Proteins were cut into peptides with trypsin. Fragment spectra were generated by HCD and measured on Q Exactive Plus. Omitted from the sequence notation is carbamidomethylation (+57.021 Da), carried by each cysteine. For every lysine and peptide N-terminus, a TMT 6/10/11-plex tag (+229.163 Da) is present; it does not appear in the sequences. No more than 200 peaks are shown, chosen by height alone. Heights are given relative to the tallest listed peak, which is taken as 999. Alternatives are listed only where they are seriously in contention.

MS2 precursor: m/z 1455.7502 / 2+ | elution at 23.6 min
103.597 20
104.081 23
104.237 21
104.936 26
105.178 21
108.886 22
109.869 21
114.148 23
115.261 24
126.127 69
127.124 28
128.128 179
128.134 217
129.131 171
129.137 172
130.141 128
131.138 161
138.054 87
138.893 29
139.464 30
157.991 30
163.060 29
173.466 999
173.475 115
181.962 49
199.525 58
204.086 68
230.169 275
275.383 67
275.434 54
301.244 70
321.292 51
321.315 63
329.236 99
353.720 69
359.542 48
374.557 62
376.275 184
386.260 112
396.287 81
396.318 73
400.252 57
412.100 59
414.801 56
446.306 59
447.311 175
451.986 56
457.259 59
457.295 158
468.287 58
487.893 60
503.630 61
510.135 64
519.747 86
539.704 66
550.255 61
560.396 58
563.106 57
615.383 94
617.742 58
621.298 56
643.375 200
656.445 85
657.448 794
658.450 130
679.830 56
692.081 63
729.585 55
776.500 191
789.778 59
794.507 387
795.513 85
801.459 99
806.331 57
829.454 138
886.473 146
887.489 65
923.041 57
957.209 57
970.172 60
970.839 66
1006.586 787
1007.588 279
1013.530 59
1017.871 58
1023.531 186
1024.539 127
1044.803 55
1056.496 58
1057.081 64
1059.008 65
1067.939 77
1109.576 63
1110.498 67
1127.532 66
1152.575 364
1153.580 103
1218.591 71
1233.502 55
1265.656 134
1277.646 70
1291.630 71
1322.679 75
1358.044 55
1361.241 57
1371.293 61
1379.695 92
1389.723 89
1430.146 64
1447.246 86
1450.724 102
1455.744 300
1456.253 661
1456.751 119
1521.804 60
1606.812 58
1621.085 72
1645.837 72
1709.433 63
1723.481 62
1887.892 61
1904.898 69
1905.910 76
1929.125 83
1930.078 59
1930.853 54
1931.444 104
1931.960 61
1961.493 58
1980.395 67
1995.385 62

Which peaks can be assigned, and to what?
376.275 = y1+ +K; 447.311 = y2+ +A; 560.396 = y3+ +I; 657.448 = y4+ +P; 794.507 = y5+ +H; 1006.586 = y7+ +PD; 1389.723 = y11+; 1645.837 = y15+; 1291.630 = y23++; 329.236 = b1+ +V; 386.260 = b2+ +G; 457.295 = b3+ +A; 643.375 = b4+ +W; 829.454 = b5+ +W; 886.473 = b6+ +G; 1023.531 = b7+ +H; 1152.575 = b8+ +E; 1265.656 = b9+ +I; 1322.679 = b10+ +G; 1379.695 = b11+ +G; 1450.724 = b12+ +A; 1904.898 = b17+; 1059.008 = b19++ +PD; 1127.532 = b20++ +H; 1218.591 = y21-H2O++; 1887.892 = b17-NH3+; 301.244 = a1+; 615.383 = a4+; 801.459 = a5+; 1447.246 = p-NH3++; 1455.744 = p++; 230.169 = whole tag; 126.127 = tag reporter; 127.124 = tag reporter; 128.128 = tag reporter; 128.134 = tag reporter; 129.131 = tag reporter; 129.137 = tag reporter; 130.141 = tag reporter; 131.138 = tag reporter; 658.450 = y4+ isotope; 795.513 = y5+ isotope; 1007.588 = y7+ isotope; 1024.539 = b7+ isotope; 1153.580 = b8+ isotope; 1456.253 = p++ isotope; 1456.751 = p++ 2nd isotope; 1905.910 = b17+ isotope

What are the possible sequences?
VGAWWGHEIGGAAGPNDPDHPIAK
Chance of being right: 99%

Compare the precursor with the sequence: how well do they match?
-4.1 ppm, based on a calculated m/z of 1455.7562.